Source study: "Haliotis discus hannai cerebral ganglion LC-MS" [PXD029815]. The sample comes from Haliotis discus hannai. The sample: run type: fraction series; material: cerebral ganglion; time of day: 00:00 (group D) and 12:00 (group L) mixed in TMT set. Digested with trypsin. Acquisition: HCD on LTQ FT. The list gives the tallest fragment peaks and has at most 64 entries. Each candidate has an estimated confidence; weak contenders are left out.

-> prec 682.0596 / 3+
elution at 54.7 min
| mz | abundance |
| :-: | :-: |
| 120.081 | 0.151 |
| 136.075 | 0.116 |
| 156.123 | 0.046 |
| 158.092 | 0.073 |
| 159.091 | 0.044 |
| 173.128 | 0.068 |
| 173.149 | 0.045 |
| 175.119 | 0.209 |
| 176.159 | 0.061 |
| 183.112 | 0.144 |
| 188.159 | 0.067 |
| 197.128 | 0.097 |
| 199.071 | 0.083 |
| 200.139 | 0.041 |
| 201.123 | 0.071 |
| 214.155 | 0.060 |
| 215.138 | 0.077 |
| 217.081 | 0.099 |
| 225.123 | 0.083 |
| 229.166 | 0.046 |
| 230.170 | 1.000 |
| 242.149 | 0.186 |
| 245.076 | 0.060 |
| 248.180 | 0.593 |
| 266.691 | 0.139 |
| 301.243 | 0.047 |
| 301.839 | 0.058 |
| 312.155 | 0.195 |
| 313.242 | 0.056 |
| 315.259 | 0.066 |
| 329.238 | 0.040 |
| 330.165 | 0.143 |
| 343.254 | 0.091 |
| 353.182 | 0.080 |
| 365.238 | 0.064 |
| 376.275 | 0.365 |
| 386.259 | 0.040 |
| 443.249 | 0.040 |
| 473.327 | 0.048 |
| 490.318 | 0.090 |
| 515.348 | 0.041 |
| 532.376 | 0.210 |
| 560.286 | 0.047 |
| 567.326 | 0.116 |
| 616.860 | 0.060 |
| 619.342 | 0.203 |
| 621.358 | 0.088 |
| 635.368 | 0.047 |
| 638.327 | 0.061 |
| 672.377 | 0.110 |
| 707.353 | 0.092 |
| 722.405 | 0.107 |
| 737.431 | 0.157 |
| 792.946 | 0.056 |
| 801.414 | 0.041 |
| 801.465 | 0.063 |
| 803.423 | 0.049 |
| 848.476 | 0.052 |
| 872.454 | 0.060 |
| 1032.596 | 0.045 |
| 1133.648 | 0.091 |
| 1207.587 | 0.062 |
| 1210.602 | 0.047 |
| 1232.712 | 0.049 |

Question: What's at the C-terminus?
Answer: R, that is, arginine.

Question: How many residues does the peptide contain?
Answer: Residue count: 16.

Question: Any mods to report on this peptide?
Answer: Yes, the following: a TMT 6/10/11-plex tag on K15.

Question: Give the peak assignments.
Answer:
y1 175.119
y2 532.376
y2^2 266.691
y5 848.476
y7 1032.596
y8 1133.648
y8^2 567.326
y9 1232.712
y9^2 616.860
y11^2 737.431
y12^2 801.465
b2 201.123
b3 330.165
b4 443.249
y1-NH3 158.092
y2-NH3 515.348
y10-NH3^2 672.377
y12-NH3^2 792.946
b2-H2O 183.112
b3-H2O 312.155
a2 173.128
tag ion 230.170

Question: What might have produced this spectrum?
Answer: LSELQIQVTALSNDK(tmt)R - high, 99%

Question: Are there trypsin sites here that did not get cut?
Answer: n = 1; after K15.

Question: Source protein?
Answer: Paramyosin (A0A286QYA2), residues 636 to 651.

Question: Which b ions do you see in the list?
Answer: b2, b3 and b4.

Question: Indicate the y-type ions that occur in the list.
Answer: y1, y2, y5, y7, y8, y9, y11 and y12.